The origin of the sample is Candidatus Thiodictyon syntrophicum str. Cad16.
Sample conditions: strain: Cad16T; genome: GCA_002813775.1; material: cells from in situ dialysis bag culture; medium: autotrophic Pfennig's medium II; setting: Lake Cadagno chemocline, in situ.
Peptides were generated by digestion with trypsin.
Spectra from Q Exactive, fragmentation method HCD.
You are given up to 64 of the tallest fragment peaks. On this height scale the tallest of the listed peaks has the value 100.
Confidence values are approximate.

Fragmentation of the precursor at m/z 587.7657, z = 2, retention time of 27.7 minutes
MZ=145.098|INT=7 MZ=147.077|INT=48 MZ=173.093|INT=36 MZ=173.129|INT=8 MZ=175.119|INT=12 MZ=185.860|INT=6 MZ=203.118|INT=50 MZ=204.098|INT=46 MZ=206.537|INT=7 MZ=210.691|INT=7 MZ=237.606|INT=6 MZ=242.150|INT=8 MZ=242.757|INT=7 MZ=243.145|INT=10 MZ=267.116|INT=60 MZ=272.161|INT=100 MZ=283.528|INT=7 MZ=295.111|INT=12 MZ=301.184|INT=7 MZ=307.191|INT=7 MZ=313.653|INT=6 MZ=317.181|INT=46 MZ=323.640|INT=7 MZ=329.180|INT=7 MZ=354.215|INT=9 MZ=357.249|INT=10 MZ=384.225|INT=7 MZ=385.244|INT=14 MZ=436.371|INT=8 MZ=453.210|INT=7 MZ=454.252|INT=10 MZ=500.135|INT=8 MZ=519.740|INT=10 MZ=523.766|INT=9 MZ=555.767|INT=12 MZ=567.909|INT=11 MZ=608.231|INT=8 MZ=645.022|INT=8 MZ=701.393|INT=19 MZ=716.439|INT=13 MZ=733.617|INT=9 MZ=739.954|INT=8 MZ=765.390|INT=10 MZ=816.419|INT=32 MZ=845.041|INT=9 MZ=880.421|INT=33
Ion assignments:
- y1, 175.119
- y6, 765.390
- y7, 880.421
- b2, 295.111
- y6-CH4SO, 701.393
- y7-CH4SO, 816.419
- a2, 267.116
- parent-CH4SO++, 555.767
First choice: M[Oxidation]FDQTM[Oxidation]TIR
Confidence in the match: 90%
Lower-ranked matches: none in contention
Mods: oxidation on M1 and oxidation on M6 | Formula: C48H79N13O17S2 | Precursor error: +0.9 ppm | Intensity explained: 24% | Source protein: Serine hydroxymethyltransferase (glyA, A0A2K8UBH2) | Stretches of unproven order: M1-F2, Q4-I8